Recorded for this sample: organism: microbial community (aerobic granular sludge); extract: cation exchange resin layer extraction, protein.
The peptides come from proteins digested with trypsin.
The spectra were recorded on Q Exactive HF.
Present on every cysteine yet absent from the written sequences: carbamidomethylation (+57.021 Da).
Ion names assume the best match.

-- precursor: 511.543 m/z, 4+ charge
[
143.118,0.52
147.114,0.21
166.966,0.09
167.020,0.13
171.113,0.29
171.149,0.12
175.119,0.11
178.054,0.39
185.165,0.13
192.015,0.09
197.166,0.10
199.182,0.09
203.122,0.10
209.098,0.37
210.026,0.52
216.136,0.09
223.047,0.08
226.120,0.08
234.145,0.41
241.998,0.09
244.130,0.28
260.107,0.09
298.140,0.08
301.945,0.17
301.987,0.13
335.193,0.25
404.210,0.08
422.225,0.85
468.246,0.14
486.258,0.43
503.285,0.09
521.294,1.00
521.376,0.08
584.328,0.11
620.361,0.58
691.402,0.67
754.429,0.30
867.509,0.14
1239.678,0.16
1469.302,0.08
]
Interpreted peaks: 143.118 [int(GL-CO)], 147.114 [y1], 171.113 [int(GL)], 216.136 [a2], 226.120 [b2-H2O], 234.145 [y2], 244.130 [b2], 260.107 [int(MAG)], 335.193 [y3], 404.210 [y4-H2O], 422.225 [y4], 468.246 [b4-H2O], 486.258 [b4], 503.285 [y5-H2O], 521.294 [y5], 584.328 [int(PKVMAG)], 620.361 [y6], 691.402 [y7], 1239.678 [b12]
Ranking:
- KDELPKVMAGLGIAVVSTSK (prob. 99%)
Chemical formula: C90H159N23O28S
Theoretical neutral mass: 2042.1446 Da
Explained intensity: 65%
Bond coverage: 10 of 19
Observed mass: 2042.143 Da
Stretches of unproven order: K1-D2, E3-L4, P5-G12